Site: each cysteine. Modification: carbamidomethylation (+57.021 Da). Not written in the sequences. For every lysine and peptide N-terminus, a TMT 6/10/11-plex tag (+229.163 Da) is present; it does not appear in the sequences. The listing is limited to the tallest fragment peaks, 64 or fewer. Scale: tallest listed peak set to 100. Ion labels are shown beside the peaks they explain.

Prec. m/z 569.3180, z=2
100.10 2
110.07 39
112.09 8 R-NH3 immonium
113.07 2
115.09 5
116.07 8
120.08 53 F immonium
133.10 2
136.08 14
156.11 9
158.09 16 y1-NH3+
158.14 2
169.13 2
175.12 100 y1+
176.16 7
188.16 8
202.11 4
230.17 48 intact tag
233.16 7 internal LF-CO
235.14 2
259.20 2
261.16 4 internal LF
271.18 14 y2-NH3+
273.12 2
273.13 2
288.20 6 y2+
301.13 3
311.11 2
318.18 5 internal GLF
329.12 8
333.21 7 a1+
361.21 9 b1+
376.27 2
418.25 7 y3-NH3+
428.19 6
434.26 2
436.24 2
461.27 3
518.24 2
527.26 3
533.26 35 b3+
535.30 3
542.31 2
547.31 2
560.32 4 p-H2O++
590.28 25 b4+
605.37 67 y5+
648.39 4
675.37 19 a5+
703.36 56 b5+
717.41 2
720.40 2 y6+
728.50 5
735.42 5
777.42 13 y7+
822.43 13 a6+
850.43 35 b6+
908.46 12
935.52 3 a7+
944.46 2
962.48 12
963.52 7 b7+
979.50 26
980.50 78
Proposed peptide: MGDGLFLR
Estimated confidence: 99%
Other possibilities: none
Mods: only the fixed ones; Molecular formula: C48[13C]4H85N12[15N]O13S; Precursor error: -0.1 ppm; Share of listed intensity explained: 66%; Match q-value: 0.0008; Organism: Nematostella vectensis; Precursor neutral mass: 1136.621 Da

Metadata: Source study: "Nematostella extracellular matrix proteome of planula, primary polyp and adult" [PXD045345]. Sampled organism(s): Nematostella vectensis. The sample: material: decellularized mesoglea (extracellular matrix). Digested with trypsin. Tandem mass spectra were obtained on Q Exactive.